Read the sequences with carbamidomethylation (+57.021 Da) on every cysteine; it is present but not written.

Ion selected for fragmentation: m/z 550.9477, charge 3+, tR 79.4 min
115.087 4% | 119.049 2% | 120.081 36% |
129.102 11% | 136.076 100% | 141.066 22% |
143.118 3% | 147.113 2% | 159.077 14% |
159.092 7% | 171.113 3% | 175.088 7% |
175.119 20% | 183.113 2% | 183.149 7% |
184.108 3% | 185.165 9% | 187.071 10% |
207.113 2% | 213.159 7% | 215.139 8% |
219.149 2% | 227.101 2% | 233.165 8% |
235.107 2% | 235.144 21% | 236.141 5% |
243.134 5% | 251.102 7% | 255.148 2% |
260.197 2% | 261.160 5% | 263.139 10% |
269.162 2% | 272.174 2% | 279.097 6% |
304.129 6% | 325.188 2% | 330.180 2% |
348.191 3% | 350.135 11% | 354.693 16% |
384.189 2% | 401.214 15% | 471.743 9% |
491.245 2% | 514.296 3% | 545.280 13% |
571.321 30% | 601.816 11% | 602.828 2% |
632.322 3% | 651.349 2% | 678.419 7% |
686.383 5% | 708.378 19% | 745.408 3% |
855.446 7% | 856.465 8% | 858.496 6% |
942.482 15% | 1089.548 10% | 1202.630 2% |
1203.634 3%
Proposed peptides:
#1 ADYVLFSFHGLPER	0.99
Modified residues: none
Chemical formula: C78H111N19O21
Theoretical neutral mass: 1649.8202 Da
Precursor error: +0.7 ppm
Backbone bonds with an ion: 11 of 13
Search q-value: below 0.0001
Protein: Ferrochelatase (hemH, Q1DC34)
Position in protein: 188-201
Protein's organism: Myxococcus xanthus
Precursor neutral mass: 1649.821 Da
Interpreted peaks:
| m/z | ion |
|---|---|
| 120.081 | imm(F) |
| 136.076 | imm(Y) |
| 143.118 | int GL-CO |
| 159.077 | a2 |
| 171.113 | int GL |
| 175.119 | y1 |
| 185.165 | int VL-CO |
| 187.071 | b2 |
| 207.113 | int FS-CO |
| 213.159 | int VL |
| 227.101 | int PE |
| 233.165 | int LF-CO |
| 235.107 | int FS |
| 235.144 | int YV-CO |
| 251.102 | int DY-CO |
| 261.160 | int LF |
| 263.139 | int YV |
| 279.097 | int DY |
| 330.180 | int LFS-H2O |
| 348.191 | int LFS |
| 350.135 | b3 |
| 354.693 | y6^2+ |
| 384.189 | y3-NH3 |
| 401.214 | y3 |
| 471.743 | y8^2+ |
| 514.296 | y4 |
| 545.280 | y9^2+ |
| 571.321 | y5 |
| 601.816 | y10^2+ |
| 651.349 | y11^2+ |
| 708.378 | y6 |
| 855.446 | y7 |
| 942.482 | y8 |
| 1089.548 | y9 |
| 1202.630 | y10 |
| 1203.634 | y10 M+1 |

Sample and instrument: The sample originates from Myxococcus xanthus DK 1622. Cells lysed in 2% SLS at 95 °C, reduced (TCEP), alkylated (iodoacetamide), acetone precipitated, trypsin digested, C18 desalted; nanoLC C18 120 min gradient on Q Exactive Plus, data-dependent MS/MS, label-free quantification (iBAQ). Conditions of this sample: strain: DK1622 derivative. Peptides were produced with trypsin as the protease.